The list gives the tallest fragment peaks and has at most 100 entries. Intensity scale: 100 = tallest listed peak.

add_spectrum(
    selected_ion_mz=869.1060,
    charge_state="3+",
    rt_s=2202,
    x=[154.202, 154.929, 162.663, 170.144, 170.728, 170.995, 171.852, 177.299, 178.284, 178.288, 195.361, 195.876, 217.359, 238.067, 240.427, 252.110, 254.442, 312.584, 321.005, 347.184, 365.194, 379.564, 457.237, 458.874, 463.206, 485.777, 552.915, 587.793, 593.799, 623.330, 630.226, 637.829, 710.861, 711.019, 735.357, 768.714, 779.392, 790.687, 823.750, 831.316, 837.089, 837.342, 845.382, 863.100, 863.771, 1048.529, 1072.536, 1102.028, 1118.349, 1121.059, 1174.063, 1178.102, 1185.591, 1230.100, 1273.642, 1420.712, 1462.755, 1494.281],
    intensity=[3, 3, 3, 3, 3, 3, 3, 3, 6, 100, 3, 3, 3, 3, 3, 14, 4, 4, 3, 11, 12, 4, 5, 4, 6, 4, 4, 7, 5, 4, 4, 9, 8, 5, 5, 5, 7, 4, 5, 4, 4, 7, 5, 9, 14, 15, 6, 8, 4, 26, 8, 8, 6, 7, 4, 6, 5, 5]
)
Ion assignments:
- 252.110: b2
- 347.184: b3-H2O
- 365.194: b3
- 457.237: b8^2
- 587.793: b10^2
- 710.861: b12^2
- 779.392: b13^2
- 863.100: precursor-H2O^3
- 1048.529: y11
- 1072.536: y20^2
- 1102.028: b21^2
- 1121.059: y21^2
- 1185.591: y12
- 1230.100: b23^2
- 1273.642: b11
- 1420.712: b12
Putative peptide: HNLPHNSLNFVFHGGSGSTAQE[Methyl]IK
Assignment confidence: less likely, 35%
Other contenders: n/a

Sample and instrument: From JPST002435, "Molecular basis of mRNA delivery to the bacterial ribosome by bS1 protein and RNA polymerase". Species sampled: Escherichia coli. Digestion protease: trypsin. Spectra were acquired by HCD fragmentation; the instrument was Orbitrap Fusion Lumos.